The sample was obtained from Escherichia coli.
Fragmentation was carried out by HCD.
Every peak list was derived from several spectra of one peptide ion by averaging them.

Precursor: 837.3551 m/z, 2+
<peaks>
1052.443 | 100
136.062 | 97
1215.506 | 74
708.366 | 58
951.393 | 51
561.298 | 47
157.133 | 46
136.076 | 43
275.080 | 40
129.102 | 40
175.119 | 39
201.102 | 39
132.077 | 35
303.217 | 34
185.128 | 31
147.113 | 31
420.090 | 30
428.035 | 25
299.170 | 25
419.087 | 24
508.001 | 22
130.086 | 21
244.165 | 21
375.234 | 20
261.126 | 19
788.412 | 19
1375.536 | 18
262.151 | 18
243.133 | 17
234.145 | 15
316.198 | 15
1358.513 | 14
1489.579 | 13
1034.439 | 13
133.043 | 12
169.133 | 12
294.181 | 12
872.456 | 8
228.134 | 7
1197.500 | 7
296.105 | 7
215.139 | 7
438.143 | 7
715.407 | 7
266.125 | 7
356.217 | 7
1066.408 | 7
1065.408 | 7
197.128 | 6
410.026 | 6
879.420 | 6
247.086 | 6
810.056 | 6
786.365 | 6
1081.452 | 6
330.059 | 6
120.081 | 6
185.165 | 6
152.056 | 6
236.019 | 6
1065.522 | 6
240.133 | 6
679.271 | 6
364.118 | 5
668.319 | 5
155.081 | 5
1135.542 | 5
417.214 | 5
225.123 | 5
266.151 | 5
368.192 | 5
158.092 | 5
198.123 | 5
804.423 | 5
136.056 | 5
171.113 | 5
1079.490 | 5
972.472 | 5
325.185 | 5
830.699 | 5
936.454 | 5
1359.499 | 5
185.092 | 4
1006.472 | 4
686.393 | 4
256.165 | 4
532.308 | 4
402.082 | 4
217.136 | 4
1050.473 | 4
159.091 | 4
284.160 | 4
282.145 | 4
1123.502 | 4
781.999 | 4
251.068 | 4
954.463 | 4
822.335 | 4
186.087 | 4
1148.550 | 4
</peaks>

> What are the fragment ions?
y1 175.119 | y2 262.151 | y3 375.234 | y5 561.298 | y6 708.366 | y7 951.393 | y8 1052.443 | y9 1215.506 | y10 1375.536 | y11 1489.579 | b2 185.128 | b3 299.170 | y1-NH3 158.092 | y8-H2O 1034.439 | y9-H2O 1197.500 | y10-NH3 1358.513 | y10-H2O++ 679.271 | b3-NH3 282.145 | a2 157.133 | int(EL-CO) 215.139 | int(EL-H2O) 225.123 | int(LN) 228.134 | int(EL) 243.133 | int(NC[+57.0215]-CO) 247.086 | int(NC[+57.0215]) 275.080 | int(NC[+57.0215]Y) 438.143 | Imm-F 120.081 | Imm-C(cam) 133.043 | Imm-Y 136.076 | y10-NH3 iso1 1359.499

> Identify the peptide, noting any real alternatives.
1. ALNC[+57.0215]YTY[+79.9663]FGELSR (prob. 99%)

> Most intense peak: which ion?
Peak m/z 1052.443 -> y8: the last 8 residues (TYFGELSR), charge 1+.

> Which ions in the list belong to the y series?
y1, y2, y3, y5, y6, y7, y8, y9, y10 and y11.

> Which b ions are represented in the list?
b2 and b3.